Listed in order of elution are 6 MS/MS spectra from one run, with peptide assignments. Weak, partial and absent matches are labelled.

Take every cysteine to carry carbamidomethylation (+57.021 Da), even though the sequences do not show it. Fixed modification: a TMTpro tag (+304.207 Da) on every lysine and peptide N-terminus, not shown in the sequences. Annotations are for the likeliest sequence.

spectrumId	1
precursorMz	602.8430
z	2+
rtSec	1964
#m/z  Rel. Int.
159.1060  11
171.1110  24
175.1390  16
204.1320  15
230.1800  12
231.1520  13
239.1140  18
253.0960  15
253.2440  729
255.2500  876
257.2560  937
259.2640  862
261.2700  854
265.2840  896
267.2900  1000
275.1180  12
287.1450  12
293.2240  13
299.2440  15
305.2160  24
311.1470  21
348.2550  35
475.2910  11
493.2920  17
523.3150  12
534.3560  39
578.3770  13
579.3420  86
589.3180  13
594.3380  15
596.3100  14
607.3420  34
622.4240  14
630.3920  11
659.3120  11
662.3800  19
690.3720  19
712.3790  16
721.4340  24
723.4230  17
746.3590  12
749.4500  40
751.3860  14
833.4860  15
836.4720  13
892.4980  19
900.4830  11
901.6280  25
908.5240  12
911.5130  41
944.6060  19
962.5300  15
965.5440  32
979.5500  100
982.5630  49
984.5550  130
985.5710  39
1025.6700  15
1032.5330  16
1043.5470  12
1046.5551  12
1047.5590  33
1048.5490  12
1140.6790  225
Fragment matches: no assignments
Sequences that fit: no reliable match
Measured neutral mass: 1203.671 Da

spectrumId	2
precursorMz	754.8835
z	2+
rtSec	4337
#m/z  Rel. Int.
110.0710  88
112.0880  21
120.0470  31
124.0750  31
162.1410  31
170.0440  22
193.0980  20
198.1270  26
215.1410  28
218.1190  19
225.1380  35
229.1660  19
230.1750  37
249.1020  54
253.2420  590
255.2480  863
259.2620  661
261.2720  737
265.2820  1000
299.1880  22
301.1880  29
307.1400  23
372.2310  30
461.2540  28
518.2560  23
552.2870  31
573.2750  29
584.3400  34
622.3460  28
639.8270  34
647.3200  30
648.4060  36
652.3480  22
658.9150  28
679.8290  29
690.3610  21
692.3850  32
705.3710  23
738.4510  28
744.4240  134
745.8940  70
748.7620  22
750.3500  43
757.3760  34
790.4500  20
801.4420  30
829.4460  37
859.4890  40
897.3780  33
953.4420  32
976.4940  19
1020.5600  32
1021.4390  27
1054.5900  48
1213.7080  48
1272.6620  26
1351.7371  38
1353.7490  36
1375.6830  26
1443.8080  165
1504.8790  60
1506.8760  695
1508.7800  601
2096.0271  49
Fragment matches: no assignments
Sequences that fit: no peptide assigned
Measured neutral mass: 1507.752 Da

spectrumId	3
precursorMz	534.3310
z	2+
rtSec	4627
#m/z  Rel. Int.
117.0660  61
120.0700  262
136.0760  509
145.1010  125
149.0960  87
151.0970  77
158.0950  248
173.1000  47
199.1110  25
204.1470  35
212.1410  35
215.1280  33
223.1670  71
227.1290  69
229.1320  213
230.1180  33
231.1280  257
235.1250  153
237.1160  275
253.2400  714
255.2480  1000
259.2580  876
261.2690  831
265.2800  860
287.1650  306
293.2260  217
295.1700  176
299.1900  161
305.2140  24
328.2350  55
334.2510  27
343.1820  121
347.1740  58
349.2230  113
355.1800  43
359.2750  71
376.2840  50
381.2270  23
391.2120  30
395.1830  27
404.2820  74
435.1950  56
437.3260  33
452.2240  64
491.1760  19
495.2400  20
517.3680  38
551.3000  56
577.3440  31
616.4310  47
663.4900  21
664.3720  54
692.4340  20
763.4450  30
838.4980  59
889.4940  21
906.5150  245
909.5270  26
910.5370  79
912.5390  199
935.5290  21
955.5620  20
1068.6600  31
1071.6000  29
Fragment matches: y4+ (452.2240); y5+ +V (551.3000); y6+ +L (664.3720); b1+ +V (404.2820); b2+ +L (517.3680); b3+ +V (616.4310); y1-NH3+ (158.0950); y4-NH3+ (435.1950); a1+ (376.2840); immonium Y (136.0760); intact tag (305.2140)
Sequences that fit:
  VLVYGGR, 25%
Measured neutral mass: 1066.647 Da

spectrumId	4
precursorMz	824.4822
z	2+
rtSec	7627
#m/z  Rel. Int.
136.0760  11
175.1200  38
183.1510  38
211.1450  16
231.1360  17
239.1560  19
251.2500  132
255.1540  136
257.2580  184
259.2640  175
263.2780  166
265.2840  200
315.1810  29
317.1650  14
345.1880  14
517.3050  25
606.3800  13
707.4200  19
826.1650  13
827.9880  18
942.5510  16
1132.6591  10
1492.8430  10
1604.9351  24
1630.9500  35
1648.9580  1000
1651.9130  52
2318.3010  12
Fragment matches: no assignments
Sequences that fit: no peptide assigned
Measured neutral mass: 1646.950 Da

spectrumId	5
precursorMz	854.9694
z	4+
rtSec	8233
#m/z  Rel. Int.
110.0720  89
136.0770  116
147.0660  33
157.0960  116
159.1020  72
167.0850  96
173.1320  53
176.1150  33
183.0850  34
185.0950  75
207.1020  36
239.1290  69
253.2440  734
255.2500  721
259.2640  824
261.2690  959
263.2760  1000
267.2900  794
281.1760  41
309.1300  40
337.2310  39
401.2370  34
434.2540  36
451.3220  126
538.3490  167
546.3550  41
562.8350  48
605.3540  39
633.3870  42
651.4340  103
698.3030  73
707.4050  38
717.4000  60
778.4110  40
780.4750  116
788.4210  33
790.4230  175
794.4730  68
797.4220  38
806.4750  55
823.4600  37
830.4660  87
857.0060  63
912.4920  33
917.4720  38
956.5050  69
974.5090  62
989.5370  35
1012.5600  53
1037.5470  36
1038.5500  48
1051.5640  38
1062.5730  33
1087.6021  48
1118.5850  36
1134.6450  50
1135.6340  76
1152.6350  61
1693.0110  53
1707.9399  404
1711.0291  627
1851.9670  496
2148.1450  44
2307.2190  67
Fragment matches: no assignments
Sequences that fit: no peptide assigned
Measured neutral mass: 3415.848 Da

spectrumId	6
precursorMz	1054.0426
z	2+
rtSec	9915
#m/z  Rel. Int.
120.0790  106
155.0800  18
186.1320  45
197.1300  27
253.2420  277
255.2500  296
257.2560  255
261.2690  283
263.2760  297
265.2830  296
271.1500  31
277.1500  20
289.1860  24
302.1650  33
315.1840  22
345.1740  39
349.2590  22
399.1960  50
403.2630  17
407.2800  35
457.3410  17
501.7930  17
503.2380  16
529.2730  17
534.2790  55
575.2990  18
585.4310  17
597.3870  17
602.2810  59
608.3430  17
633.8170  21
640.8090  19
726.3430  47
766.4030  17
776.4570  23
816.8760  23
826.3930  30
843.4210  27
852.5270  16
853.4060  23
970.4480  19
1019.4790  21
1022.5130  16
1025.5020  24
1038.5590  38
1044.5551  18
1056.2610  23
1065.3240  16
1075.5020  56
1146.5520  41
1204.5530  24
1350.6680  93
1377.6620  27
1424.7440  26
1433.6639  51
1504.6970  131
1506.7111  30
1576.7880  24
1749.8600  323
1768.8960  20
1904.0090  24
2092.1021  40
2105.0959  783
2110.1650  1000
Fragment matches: no assignments
Sequences that fit: unassigned
Measured neutral mass: 2106.071 Da

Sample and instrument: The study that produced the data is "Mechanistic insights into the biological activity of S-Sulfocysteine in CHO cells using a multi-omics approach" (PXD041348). The sample derives from Cricetulus griseus. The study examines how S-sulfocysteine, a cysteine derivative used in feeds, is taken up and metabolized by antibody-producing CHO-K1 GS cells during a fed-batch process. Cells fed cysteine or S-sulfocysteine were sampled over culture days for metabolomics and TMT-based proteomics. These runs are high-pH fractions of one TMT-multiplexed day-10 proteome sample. Proteolysis was carried out with trypsin. The instrument used was timsTOF Pro.